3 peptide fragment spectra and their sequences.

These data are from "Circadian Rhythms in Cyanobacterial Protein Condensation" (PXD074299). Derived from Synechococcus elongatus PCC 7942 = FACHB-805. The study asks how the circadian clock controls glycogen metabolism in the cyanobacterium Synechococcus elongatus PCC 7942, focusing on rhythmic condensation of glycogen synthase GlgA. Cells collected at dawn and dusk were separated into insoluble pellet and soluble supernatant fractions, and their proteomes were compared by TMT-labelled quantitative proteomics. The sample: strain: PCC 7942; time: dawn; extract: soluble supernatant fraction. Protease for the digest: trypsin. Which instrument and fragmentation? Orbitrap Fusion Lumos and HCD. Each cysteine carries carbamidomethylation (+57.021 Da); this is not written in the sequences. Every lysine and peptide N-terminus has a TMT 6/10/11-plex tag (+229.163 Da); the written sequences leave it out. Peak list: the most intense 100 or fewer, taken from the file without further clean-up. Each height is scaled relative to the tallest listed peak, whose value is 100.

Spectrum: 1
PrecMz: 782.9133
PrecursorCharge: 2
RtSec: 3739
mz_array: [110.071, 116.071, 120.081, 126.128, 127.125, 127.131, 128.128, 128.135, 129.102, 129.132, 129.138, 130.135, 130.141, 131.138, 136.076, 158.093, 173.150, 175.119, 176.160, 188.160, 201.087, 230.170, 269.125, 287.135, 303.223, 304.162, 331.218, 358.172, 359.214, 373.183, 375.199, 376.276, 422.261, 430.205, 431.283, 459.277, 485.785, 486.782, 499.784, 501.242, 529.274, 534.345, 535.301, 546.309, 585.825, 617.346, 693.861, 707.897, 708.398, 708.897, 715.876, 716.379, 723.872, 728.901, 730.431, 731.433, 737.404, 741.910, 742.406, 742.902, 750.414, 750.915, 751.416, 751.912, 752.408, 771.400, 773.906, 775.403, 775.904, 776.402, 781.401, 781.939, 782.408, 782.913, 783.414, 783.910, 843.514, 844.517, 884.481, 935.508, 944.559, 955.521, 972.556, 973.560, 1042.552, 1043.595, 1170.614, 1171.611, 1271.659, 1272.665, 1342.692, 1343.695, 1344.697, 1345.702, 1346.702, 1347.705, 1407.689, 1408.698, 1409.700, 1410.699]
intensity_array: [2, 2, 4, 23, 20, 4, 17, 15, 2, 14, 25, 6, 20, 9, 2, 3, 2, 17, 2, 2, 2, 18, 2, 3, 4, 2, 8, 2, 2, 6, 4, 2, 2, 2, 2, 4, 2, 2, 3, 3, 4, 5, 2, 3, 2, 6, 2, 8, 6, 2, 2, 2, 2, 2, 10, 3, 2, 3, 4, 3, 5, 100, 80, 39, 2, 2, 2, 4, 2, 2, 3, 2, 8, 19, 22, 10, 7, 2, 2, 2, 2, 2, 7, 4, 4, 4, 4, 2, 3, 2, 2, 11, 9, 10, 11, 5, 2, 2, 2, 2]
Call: TQSALLEAM(+15.99)AER, 99%
Elemental formula: C62[13C]4H114N17[15N]O23S
Mass error: -0.6 ppm
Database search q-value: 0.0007
Protein: MoxR protein-like (Synpcc7942_1879, Q31M10)
Precursor neutral mass: 1563.812 Da
Order taken from the database: none
Fragment assignments: 175.119 y1 | 304.162 y2 | 375.199 y3 | 331.218 b1 | 459.277 b2 | 546.309 b3 | 617.346 b4 | 730.431 b5 | 843.514 b6 | 972.556 b7 | 1043.595 b8 | 158.093 y1-NH3 | 287.135 y2-NH3 | 358.172 y3-NH3 | 529.274 y5-CH4SO | 771.400 y7-CH4SO | 884.481 y8-CH4SO | 955.521 y9-CH4SO | 1042.552 y10-CH4SO | 1170.614 y11-CH4SO | 303.223 a1 | 431.283 a2 | 944.559 a7 | 750.915 p-CH4SO 2+ | 773.906 p-H2O 2+ | 782.913 p 2+ | 230.170 whole tag | 126.128 reporter | 127.125 reporter | 127.131 reporter | 128.128 reporter | 128.135 reporter | 129.132 reporter | 129.138 reporter | 130.135 reporter | 130.141 reporter | 131.138 reporter | 731.433 b5 M+1 | 751.416 p-CH4SO 2+ M+1 | 751.912 p-CH4SO 2+ M+2 | 752.408 p-CH4SO 2+ M+3 | 783.414 p 2+ M+1 | 783.910 p 2+ M+2 | 844.517 b6 M+1 | 973.560 b7 M+1 | 1171.611 y11-CH4SO M+1

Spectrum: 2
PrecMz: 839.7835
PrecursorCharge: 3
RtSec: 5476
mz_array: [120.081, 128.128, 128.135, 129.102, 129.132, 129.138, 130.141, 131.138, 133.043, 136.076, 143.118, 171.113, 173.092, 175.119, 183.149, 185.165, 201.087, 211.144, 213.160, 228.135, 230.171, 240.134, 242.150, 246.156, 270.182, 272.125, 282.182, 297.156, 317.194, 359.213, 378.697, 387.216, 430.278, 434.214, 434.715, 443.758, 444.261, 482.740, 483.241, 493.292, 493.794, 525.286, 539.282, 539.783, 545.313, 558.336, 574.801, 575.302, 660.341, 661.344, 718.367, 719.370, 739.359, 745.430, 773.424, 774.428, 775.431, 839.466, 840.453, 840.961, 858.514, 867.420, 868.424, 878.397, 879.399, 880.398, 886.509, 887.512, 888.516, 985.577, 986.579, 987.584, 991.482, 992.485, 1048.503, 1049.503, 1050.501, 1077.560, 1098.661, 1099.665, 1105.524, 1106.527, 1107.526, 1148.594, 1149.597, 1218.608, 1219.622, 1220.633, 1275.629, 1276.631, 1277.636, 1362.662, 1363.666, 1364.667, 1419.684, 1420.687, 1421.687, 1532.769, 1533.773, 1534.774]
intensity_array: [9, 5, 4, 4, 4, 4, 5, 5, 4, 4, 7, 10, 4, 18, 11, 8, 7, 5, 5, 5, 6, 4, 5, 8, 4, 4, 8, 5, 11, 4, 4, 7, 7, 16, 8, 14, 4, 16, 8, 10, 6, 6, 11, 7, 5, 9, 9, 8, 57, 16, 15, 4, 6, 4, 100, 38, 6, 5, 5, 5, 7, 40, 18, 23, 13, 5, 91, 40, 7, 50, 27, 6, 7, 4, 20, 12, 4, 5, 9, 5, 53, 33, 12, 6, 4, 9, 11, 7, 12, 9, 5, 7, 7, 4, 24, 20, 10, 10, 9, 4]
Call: ESVDLIVIGSGLGGLCCGALAAR, 99%
Elemental formula: C104[13C]4H186N29[15N]O34S2
Mass error: -0.3 ppm
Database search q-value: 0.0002
Precursor neutral mass: 2516.329 Da
Order taken from the database: S2-V3, G18-A19
Fragment assignments: 175.119 y1 | 246.156 y2 | 317.194 y3 | 430.278 y4 | 558.336 y6 | 718.367 y7 | 878.397 y8 | 991.482 y9 | 1048.503 y10 | 1105.524 y11 | 1218.608 y12 | 1275.629 y13 | 1362.662 y14 | 1419.684 y15 | 1532.769 y16 | 359.213 b1 | 545.313 b3 | 660.341 b4 | 773.424 b5 | 886.509 b6 | 985.577 b7 | 1098.661 b8 | 745.430 a5 | 858.514 a6 | 143.118 IG-CO internal | 171.113 IG internal | 185.165 IV-CO internal | 213.160 IV internal | 228.135 GLG internal | 242.150 GAL internal | 270.182 VIG internal | 133.043 immonium C(cam) | 230.171 whole tag | 128.128 reporter | 128.135 reporter | 129.132 reporter | 129.138 reporter | 130.141 reporter | 131.138 reporter | 661.344 b4 M+1 | 719.370 y7 M+1 | 774.428 b5 M+1 | 775.431 b5 M+2 | 879.399 y8 M+1 | 880.398 y8 M+2 | 887.512 b6 M+1 | 888.516 b6 M+2 | 986.579 b7 M+1 | 987.584 b7 M+2 | 992.485 y9 M+1 | 1049.503 y10 M+1 | 1050.501 y10 M+2 | 1099.665 b8 M+1 | 1106.527 y11 M+1 | 1107.526 y11 M+2 | 1219.622 y12 M+1 | 1220.633 y12 M+2 | 1276.631 y13 M+1 | 1277.636 y13 M+2 | 1363.666 y14 M+1 | 1364.667 y14 M+2 | 1420.687 y15 M+1 | 1421.687 y15 M+2 | 1533.773 y16 M+1 | 1534.774 y16 M+2

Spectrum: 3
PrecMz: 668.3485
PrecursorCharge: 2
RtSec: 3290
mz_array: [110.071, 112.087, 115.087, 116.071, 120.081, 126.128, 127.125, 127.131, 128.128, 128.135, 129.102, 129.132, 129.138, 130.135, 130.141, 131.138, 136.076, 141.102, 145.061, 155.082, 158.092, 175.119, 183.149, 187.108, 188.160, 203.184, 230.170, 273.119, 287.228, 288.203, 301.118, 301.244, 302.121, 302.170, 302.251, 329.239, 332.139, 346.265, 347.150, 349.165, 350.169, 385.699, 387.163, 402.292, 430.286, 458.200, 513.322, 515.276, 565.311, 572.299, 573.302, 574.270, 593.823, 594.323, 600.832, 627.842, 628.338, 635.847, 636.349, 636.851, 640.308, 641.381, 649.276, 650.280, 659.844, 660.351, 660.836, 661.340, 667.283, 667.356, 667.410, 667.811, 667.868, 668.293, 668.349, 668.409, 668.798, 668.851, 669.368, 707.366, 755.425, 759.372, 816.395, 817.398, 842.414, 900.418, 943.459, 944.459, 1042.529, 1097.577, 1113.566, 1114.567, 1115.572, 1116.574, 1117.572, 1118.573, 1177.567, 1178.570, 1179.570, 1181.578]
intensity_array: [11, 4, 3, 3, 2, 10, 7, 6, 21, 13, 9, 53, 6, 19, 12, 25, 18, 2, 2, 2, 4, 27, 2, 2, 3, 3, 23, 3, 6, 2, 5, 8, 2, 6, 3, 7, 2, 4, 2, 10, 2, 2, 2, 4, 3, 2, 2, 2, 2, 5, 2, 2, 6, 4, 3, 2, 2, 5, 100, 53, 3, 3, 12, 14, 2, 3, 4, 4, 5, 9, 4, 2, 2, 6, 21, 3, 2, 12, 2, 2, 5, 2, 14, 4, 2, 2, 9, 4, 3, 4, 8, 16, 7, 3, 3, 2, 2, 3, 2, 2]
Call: VTM(+15.99)QNLNDR, 90%
Elemental formula: C51[13C]4H95N16[15N]O19S
Mass error: +0.7 ppm
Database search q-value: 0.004
Precursor neutral mass: 1334.682 Da
Order taken from the database: Q4-D8
Fragment assignments: 175.119 y1 | 759.372 y6 | 329.239 b1 | 430.286 b2 | 158.092 y1-NH3 | 273.119 y2-NH3 | 387.163 y3-NH3 | 842.414 y7-CH4SO | 943.459 y8-CH4SO | 513.322 b3-CH4SO | 641.381 b4-CH4SO | 755.425 b5-CH4SO | 1097.577 b8-CH4SO | 301.244 a1 | 402.292 a2 | 636.349 p-CH4SO 2+ | 668.349 p 2+ | 112.087 immonium R-NH3 | 230.170 whole tag | 126.128 reporter | 127.125 reporter | 127.131 reporter | 128.128 reporter | 128.135 reporter | 129.132 reporter | 129.138 reporter | 130.135 reporter | 130.141 reporter | 131.138 reporter | 302.251 a1 M+1 | 636.851 p-CH4SO 2+ M+1 | 668.851 p 2+ M+1 | 944.459 y8-CH4SO M+1